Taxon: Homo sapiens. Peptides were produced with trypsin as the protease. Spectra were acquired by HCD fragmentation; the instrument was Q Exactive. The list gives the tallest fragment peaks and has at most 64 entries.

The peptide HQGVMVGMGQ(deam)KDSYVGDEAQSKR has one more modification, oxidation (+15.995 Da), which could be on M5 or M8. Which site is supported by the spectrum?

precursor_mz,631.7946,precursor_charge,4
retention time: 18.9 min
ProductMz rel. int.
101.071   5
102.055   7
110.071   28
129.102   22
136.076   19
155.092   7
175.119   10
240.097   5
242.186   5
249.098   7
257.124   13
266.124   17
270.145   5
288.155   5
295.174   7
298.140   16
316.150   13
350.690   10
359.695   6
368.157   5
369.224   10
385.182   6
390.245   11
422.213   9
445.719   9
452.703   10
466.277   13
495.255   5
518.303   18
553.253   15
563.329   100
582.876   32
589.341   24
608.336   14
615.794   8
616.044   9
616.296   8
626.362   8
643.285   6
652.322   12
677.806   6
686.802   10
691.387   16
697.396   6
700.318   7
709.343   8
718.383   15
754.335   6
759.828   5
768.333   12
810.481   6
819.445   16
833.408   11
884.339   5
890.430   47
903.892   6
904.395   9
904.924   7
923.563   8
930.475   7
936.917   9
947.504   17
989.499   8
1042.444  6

The ion evidence from b5+ at 553.253, b6+ at 652.322 and y17++ at 936.917 matches a modified M8 and not a modification on M5. The site is M8, that is, HQGVMVGM(ox)GQ(deam)KDSYVGDEAQSKR.

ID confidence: secure
Assignments: imm(Q) at 101.071, imm(E) at 102.055, imm(H) at 110.071, imm(Y) at 136.076, y1+ at 175.119, b2-NH3+ at 249.098, b2+ at 266.124, y5++ at 295.174, y6-H2O++ at 350.690, y6++ at 359.695, y3+ at 390.245, b4+ at 422.213, y8++ at 445.719, y9++ at 495.255, y4+ at 518.303, b5+ at 553.253, y5+ at 589.341, prec-CH4SO++++ at 615.794, prec-CH4SO++++ isotope at 616.044, prec-CH4SO++++ 2nd isotope at 616.296, b12++ at 643.285, b6+ at 652.322, b13++ at 686.802, b7+ at 709.343, y6+ at 718.383, b14++ at 768.333, y7+ at 833.408, y8+ at 890.430, b17++ at 903.892, b17++ isotope at 904.395, y17-CH4SO++ at 904.924, y17++ at 936.917, y9+ at 989.499, b10+ at 1042.444